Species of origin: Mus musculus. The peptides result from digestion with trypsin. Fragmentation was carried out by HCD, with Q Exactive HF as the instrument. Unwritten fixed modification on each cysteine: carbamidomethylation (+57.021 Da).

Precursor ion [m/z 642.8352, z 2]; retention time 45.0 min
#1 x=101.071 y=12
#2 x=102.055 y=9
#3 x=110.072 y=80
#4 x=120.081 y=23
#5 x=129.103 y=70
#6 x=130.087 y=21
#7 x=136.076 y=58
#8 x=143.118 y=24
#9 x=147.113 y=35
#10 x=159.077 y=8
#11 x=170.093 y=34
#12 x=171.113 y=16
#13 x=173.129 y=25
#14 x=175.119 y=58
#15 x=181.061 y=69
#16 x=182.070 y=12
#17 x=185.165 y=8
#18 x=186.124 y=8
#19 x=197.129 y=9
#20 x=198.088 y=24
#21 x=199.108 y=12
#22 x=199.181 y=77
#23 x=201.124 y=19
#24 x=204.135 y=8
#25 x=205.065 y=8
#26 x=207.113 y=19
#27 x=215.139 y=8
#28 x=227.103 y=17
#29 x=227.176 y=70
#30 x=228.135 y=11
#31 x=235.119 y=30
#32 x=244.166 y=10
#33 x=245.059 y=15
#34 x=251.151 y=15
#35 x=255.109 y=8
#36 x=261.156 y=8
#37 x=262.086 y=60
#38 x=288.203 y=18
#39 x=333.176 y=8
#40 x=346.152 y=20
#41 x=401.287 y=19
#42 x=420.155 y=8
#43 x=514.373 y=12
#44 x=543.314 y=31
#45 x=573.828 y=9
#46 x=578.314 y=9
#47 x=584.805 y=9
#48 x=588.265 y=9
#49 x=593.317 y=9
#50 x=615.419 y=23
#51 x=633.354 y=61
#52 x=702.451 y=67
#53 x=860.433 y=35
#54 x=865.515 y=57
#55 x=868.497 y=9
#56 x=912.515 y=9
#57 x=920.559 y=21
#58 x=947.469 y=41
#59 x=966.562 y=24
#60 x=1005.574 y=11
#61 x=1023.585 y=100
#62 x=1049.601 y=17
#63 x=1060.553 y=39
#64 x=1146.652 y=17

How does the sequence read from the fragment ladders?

Neutral mass 1283.656 Da (precursor m/z 642.8352, 2+).

Start at 19.018 (water plus a proton) and follow the y series from the C-terminus:
y1 175.119: +156.101 = R
y2 288.203: +113.084 = L/I
y3 401.287: +113.084 = L/I
y4 514.373: +113.086 = L/I
y5 615.419: +101.046 = T
y6 702.451: +87.032 = S
y7 865.515: +163.064 = Y
y8 966.562: +101.047 = T
y9 1023.585: +57.023 = G
Step from the final y ion to the whole peptide (MH+): 261.08 = a gap that may be C(+57.02) + T, or M(+15.99) + N (this step gives no order)

b-ion ladder, read starting at the N-terminus, from a single proton (1.007):
b2 262.086: +261.079 = a gap that may be C(+57.02) + T, or M(+15.99) + N (this step gives no order)
b4 420.155: +158.069 = a gap that may be A + S, or G + T (this step gives no order)

Putting the steps together: <261.079>GTYSTLLLR. This is not a full sequence. L is written for L/I.

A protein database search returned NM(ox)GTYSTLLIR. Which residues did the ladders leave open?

261.079: NM(ox), 261.078 by calculation
Total: 1283.654 Da calculated, 1283.656 Da from the precursor.

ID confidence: 99%
Fragment annotation: 175.119 -> y1 | 288.203 -> y2 | 401.287 -> y3 | 514.373 -> y4 | 615.419 -> y5 | 702.451 -> y6 | 865.515 -> y7 | 966.562 -> y8 | 1023.585 -> y9 | 262.086 -> b2 | 420.155 -> b4 | 1005.574 -> y9-H2O | 198.088 -> b2-CH4SO | 245.059 -> b2-NH3 | 255.109 -> b3-CH4SO | 136.076 -> imm. Y